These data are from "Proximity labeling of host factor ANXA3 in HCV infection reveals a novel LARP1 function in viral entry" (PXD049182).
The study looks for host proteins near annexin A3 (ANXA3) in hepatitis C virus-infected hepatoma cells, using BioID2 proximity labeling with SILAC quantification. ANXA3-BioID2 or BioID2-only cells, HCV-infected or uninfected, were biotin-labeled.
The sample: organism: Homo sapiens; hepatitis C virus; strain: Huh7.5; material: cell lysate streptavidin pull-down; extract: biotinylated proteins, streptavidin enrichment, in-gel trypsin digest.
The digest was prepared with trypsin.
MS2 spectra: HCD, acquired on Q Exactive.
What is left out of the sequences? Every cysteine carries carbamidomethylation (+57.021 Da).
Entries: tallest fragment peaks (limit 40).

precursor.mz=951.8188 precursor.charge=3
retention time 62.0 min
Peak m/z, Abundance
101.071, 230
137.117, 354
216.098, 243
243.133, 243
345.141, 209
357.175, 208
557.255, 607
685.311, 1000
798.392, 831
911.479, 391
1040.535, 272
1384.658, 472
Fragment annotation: y4 = 557.255, y5 = 685.311, y6 = 798.392, y7 = 911.479, y8 = 1040.535, y11 = 1384.658, int. SQ = 216.098, int. LE = 243.133, int. ESQ = 345.141, int. LQD = 357.175, Imm-Q = 101.071
Ranking:
1. LTK[+8.0142]DFSALESQLQDTQELLQEENR[+10.0083] (confidence 90%)
Mods: a heavy SILAC label on K3 and a heavy SILAC label on R24 | Molecular formula: C108[13C]12H195N27[15N]6O46 | Calculated monoisotopic mass: 2852.4159 Da | Matched intensity: 93% | Backbone bonds with an ion: 6 of 23 | Protein match: Myosin-9 (MYH9, P35579) | Residues: 1299-1322 | Observed mass: 2852.435 Da | Stretches of unproven order: L1-Q13, D14-Q16, E21-R24